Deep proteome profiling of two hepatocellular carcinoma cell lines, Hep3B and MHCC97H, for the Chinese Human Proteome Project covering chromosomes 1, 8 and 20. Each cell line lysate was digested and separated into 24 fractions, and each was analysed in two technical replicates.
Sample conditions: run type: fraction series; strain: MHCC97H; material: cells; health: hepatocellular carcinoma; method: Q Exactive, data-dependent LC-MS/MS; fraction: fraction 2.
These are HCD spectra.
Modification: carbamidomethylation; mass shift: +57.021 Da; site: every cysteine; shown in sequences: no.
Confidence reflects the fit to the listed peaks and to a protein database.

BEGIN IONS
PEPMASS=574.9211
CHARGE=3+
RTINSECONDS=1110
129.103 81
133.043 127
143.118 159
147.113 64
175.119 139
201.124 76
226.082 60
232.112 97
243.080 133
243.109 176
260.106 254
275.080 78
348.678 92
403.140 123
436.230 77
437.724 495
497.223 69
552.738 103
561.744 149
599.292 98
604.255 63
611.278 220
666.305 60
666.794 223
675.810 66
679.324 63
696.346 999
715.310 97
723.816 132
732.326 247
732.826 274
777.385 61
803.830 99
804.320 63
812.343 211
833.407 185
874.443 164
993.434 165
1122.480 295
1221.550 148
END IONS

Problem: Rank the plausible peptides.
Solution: VCNQVECHPYFNR
Assignment confidence: secure

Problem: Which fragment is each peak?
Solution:
* 175.12 = y1
* 436.23 = y3
* 599.29 = y4
* 696.35 = y5
* 348.68 = y5++
* 833.41 = y6
* 993.43 = y7
* 497.22 = y7++
* 1122.48 = y8
* 561.74 = y8++
* 1221.55 = y9
* 611.28 = y9++
* 732.33 = y11++
* 812.34 = y12++
* 260.11 = b2
* 679.32 = y5-NH3
* 552.74 = y8-H2O++
* 666.31 = y10-H2O++
* 666.79 = y10-NH3++
* 723.82 = y11-NH3++
* 803.83 = y12-NH3++
* 232.11 = a2
* 243.11 = int NQ
* 275.08 = int CN
* 403.14 = int CNQ
* 133.04 = imm. C(cam)
* 732.83 = y11++ M+1

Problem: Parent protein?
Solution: Aldo-keto reductase family 1 member C3 (AKR1C3, P42330), residues 187 to 199.

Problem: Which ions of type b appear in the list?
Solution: b2.

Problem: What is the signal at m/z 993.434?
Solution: The signal at m/z 993.434 is annotated y7: the last 7 residues (CHPYFNR), charge 1+.

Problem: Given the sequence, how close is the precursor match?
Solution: That is an error of +0.7 ppm, since the calculated m/z is 574.9207.